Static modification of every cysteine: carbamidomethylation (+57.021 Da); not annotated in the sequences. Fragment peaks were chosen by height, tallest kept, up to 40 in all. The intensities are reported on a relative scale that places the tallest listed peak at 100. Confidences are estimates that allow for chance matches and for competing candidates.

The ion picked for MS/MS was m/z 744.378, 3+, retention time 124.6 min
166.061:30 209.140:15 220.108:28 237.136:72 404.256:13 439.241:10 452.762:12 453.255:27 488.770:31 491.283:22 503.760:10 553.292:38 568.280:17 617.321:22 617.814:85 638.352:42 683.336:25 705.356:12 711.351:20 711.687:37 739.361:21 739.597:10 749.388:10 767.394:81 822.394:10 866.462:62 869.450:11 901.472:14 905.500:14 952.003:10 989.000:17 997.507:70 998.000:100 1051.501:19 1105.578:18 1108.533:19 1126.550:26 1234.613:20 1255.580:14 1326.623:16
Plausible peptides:
1) VHGLRN[+0.9840]VQAEEMVEFSSGLK (confidence 65%)
2) VHGLRNVQ[+0.9840]AEEMVEFSSGLK (confidence 30%)
Protein: ATP synthase F(1) complex subunit alpha, mitochondrial (Atp5f1a, Q03265)
Protein positions: 84-103
Protein's organism: Mus musculus
Ions assigned (best match):
404.256 y4+
491.283 y5+
638.352 y6+
767.394 y7+
866.462 y8+
997.507 y9+
1126.550 y10+
1255.580 y11+
1326.623 y12+
998.000 y18++
711.351 y19+++
237.136 b2+
905.500 b8+
453.255 b8++
488.770 b9++
1105.578 b10+
553.292 b10++
1234.613 b11+
617.814 b11++
683.336 b12++
749.388 y7-H2O+
1108.533 y10-H2O+
989.000 y18-H2O++
209.140 a2+
711.687 y19+++ isotope

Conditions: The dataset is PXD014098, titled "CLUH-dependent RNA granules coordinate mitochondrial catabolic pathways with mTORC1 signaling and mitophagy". The material is from Mus musculus. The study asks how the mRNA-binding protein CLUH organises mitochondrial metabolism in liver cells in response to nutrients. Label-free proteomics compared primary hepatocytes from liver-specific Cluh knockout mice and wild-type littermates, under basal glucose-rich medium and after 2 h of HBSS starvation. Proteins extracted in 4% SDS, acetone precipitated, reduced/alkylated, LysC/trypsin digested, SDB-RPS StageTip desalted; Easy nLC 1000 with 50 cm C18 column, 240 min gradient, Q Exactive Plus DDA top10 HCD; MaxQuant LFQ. The sample: material: primary hepatocytes; genotype: liver-specific Cluh knockout. Digestion: trypsin. Peptide fragmentation: HCD.